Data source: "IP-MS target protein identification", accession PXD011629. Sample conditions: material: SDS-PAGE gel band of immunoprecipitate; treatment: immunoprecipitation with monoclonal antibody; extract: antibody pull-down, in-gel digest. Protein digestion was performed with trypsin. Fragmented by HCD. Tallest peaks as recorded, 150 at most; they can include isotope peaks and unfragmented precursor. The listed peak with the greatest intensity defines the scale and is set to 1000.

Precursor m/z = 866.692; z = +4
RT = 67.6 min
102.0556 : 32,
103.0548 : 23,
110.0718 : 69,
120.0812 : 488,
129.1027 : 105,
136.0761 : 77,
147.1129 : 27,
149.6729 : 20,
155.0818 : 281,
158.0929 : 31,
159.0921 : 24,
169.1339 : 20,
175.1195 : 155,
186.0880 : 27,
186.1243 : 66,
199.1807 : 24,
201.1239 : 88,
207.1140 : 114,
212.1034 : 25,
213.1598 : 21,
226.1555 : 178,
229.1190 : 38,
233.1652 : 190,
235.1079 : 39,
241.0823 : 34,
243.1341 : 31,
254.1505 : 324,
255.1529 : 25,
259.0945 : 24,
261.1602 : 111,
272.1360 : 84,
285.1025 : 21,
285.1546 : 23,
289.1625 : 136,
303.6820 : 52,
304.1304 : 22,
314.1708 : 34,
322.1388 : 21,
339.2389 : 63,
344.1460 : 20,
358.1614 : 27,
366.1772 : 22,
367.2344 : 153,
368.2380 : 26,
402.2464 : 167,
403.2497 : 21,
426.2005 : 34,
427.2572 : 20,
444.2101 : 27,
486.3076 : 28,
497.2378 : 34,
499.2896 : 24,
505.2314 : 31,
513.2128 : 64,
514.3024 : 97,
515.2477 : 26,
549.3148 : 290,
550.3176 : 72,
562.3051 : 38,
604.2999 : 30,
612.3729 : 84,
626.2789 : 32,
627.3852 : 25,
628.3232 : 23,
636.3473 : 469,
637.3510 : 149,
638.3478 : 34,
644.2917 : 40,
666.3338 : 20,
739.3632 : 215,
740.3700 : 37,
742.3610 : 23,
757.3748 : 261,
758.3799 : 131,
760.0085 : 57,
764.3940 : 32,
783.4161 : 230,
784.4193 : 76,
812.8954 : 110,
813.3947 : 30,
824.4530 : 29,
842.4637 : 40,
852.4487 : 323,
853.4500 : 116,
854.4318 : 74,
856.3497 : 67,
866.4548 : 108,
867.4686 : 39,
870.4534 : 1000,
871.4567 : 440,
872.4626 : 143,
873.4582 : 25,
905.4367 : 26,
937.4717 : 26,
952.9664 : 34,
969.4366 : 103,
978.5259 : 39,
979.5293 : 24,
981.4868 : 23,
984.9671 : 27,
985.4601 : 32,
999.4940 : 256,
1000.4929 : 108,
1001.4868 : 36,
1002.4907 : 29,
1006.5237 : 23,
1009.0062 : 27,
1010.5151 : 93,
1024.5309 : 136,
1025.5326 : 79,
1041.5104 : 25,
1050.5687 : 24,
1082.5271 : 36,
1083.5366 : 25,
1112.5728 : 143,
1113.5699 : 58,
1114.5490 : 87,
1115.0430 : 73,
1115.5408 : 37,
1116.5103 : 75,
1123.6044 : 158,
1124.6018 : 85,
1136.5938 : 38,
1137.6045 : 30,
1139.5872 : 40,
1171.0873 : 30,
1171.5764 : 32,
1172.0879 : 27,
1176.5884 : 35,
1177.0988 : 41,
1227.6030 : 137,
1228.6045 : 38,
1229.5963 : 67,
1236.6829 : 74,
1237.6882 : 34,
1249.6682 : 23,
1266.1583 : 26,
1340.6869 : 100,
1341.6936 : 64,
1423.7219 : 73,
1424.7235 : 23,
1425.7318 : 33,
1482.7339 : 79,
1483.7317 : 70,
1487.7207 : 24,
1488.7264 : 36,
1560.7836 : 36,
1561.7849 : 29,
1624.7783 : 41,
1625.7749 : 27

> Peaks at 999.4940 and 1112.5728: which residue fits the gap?
gap=113.0788; residue=leucine or isoleucine (L/I); residue mass=113.0841

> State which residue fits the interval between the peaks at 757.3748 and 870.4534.
The difference is 113.0786, which corresponds to leucine or isoleucine (L/I), residue mass 113.0841.

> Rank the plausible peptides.
* EEGKAEIIPGVLFIDEVHM[Oxidation]LDIESFSFLNR - 99%

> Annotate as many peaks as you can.
102.0556  a1
110.0718  immonium H
120.0812  immonium F
155.0818  int. PG
158.0929  y1-NH3
175.1195  y1
186.1243  int. GK
201.1239  int. ID-CO
207.1140  int. SF-CO
213.1598  int. VL
229.1190  int. ID
233.1652  int. LF-CO
235.1079  int. SF
241.0823  b2-H2O
243.1341  int. EI
254.1505  int. PGV
255.1529  int. PGV iso1
259.0945  b2
261.1602  int. LF
272.1360  y2-NH3
285.1025  int. HM[Oxidation]
289.1625  y2
304.1304  int. SFS-H2O
314.1708  int. AEI
322.1388  int. SFS
344.1460  int. DEV
358.1614  int. IDE
366.1772  int. EVH
367.2344  int. IPGV
368.2380  int. IPGV iso1
402.2464  y3
403.2497  y3 iso1
426.2005  b4-H2O
427.2572  int. AEII
444.2101  b4
497.2378  b5-H2O
505.2314  int. FIDE
513.2128  int. EVHM[Oxidation]
514.3024  int. PGVLF
515.2477  b5
549.3148  y4
550.3176  y4 iso1
562.3051  b11^2+
626.2789  b6-H2O
627.3852  int. PGVLFI
636.3473  y5
637.3510  y5 iso1
644.2917  b6
739.3632  b7-H2O
740.3700  b7-H2O iso1
757.3748  b7
758.3799  b7 iso1
783.4161  y6
784.4193  y6 iso1
812.8954  y13^2+
813.3947  y13^2+ iso1
842.4637  a8
852.4487  b8-H2O
853.4500  b8-H2O iso1
870.4534  b8
871.4567  b8 iso1
872.4626  b8 iso2
873.4582  b8 iso3
981.4868  y8-H2O
999.4940  y8
1000.4929  y8 iso1
1006.5237  b10-H2O
1024.5309  b10
1025.5326  b10 iso1
1112.5728  y9
1113.5699  y9 iso1
1114.5490  y18^2+
1115.0430  y18^2+ iso1
1115.5408  y18^2+ iso2
1123.6044  b11
1124.6018  b11 iso1
1171.0873  y19^2+
1176.5884  b21^2+
1177.0988  b21^2+ iso1
1227.6030  y10
1228.6045  y10 iso1
1236.6829  b12
1237.6882  b12 iso1
1340.6869  y11
1341.6936  y11 iso1
1423.7219  y12-CH4SO
1424.7235  y12-CH4SO iso1
1425.7318  y12-CH4SO iso2
1487.7207  y12
1488.7264  y12 iso1
1560.7836  y13-CH4SO
1561.7849  y13-CH4SO iso1
1624.7783  y13
1625.7749  y13 iso1

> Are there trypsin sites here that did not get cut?
Yes, 1; the enzyme did not cut after K4.

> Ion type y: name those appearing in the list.
y1, y2, y3, y4, y5, y6, y8, y9, y10, y11, y12, y13, y18 and y19.

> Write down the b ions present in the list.
b2, b4, b5, b6, b7, b8, b10, b11, b12 and b21.

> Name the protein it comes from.
RuvB-like 2 (RUVBL2, Q9Y230, Homo sapiens), residues 285 to 314.